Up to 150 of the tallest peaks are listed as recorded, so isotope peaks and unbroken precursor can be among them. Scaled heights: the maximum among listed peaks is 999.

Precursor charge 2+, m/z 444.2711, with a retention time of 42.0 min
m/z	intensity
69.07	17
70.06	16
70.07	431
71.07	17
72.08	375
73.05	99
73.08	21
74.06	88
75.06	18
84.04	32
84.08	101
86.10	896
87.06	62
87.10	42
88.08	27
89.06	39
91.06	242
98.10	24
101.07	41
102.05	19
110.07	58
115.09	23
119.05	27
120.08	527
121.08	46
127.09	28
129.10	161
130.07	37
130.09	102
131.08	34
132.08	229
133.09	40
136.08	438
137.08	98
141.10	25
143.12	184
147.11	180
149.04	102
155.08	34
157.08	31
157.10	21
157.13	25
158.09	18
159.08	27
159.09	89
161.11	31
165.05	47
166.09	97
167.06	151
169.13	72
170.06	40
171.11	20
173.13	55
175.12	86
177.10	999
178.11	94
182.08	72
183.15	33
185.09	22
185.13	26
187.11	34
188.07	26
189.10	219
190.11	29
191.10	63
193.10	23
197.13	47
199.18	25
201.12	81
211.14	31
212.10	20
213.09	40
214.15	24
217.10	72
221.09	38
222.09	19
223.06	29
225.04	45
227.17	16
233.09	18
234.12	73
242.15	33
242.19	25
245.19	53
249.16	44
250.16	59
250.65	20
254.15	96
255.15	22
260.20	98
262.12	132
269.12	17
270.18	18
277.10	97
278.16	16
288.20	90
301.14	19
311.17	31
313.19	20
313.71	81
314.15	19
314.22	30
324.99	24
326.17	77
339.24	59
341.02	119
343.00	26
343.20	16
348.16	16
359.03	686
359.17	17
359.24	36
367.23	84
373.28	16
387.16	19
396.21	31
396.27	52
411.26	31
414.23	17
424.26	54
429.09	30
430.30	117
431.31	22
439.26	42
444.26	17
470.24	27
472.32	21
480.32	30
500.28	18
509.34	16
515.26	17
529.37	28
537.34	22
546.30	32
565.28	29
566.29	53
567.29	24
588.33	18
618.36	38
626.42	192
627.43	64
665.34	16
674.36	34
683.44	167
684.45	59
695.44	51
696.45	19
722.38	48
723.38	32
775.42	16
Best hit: (cam)-FGPVGILK
Match confidence: likely, 70%
Could also be: none of these, long shot, 30%
Assignments:
177.10  a1
86.10  Imm-L/I
120.08  Imm-F
70.07  Imm-P
72.08  Imm-V
626.42  y6
143.12  int(GI-CO)
147.11  y1
683.44  y7
129.10  y1-H2O
262.12  b2
430.30  y4
130.09  y1-NH3
84.08  Imm-K-NH3
260.20  y2
254.15  int(GPV)
178.11  a1 isotope
367.23  int(PVGI)
313.71  y6^2
234.12  a2
169.13  int(PV-CO)
627.43  y6 isotope
684.45  y7 isotope
197.13  int(PV)
121.08  Imm-F isotope
87.10  Imm-L/I isotope
155.08  int(GP)
311.17  int(GPVG)
480.32  int(PVGIL)
314.22  y6^2 isotope
529.37  y5
127.09  int(GP-CO)
199.18  int(IL-CO)
242.19  y2-H2O
431.31  y4 isotope
255.15  int(GPV) isotope
73.08  Imm-V isotope
157.10  int(VG)
171.11  int(GI)
270.18  int(VGI)
71.07  Imm-P isotope
515.26  b5
359.17  b3
373.28  y3
227.17  int(IL)

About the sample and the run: Runs compare knockout and wild-type samples across two acquisition batches. The later batch pairs liver and lung samples from individual knockout and wild-type animals; the earlier batch splits samples into H and L groups. Recorded for this sample: genotype: wild type; material: liver. The peptides result from digestion with trypsin. The fragmentation method was HCD.